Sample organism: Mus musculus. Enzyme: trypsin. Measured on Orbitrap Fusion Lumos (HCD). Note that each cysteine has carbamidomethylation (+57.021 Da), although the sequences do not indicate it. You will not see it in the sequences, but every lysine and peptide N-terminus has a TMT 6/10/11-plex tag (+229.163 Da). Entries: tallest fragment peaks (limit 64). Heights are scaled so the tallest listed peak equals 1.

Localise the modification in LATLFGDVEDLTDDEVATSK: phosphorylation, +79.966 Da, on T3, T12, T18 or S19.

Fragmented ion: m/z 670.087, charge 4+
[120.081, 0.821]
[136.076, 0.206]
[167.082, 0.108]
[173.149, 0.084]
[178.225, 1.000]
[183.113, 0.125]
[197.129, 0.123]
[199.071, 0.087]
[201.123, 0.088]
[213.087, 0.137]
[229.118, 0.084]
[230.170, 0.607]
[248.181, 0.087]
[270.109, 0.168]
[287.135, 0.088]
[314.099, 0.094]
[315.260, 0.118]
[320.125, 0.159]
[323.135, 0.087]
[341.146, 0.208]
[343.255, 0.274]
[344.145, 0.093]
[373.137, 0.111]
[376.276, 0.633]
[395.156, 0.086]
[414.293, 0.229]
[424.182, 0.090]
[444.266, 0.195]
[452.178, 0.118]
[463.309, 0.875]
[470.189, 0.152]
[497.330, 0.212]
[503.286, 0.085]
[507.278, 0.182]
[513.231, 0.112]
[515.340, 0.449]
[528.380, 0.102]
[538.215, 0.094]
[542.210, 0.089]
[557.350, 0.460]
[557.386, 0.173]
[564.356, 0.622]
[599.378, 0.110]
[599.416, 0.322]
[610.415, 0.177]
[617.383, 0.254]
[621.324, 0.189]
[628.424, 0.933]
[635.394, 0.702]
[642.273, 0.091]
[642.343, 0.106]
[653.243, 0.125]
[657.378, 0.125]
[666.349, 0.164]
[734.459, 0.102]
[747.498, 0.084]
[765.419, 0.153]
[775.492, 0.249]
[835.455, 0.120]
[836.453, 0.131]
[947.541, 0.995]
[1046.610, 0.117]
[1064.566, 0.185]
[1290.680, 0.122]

There is a fit between y3 at 564.356, y4 at 635.394 and y5 at 734.459 and T12, and none between y3 at 564.356, y4 at 635.394 and y5 at 734.459 and T18. T12 fits y2 at 463.309, y3 at 564.356 and y4 at 635.394; the alternative, S19, fails to. On the basis of b3 at 515.340, b4 at 628.424 and b7 at 947.541, the site that fits is T12, not T3. Site: T12. Peptide: LATLFGDVEDLT(ph)DDEVATSK.

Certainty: 99%
Matched peaks:
- 120.081: Imm-F
- 201.123: internal-VE-CO
- 229.118: internal-VE
- 230.170: whole tag
- 315.260: a1
- 320.125: internal-FGD
- 343.255: b1
- 344.145: internal-DVE
- 376.276: y1
- 414.293: b2
- 463.309: y2
- 497.330: b3-H2O
- 515.340: b3
- 564.356: y3
- 610.415: b4-H2O
- 617.383: y4-H2O
- 628.424: b4
- 635.394: y4
- 734.459: y5
- 747.498: a5
- 775.492: b5
- 947.541: b7
- 1046.610: b8
- 1290.680: b10